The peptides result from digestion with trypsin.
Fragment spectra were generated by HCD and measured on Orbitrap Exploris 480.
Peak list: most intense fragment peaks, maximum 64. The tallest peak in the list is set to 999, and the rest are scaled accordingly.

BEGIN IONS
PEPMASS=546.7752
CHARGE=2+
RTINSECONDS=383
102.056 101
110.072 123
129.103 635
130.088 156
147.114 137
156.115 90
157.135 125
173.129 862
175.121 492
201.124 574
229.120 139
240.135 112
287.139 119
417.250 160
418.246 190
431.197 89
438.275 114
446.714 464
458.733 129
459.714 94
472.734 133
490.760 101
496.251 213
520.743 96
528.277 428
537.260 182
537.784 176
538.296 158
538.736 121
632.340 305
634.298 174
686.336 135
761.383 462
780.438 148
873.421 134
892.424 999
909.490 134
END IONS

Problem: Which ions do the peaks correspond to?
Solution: y1+ +R = 175.12, y5+ = 632.34, y6+ +E = 761.38, y7+ +M = 892.42, y7++ = 446.71, y8++ +V = 496.25, b2+ +TV = 201.12, b8++ = 459.71, y2-NH3+ = 287.14, a2+ = 173.13, imm E = 102.06

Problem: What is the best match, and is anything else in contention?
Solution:
1) TVMEKEAER - near certain, 99%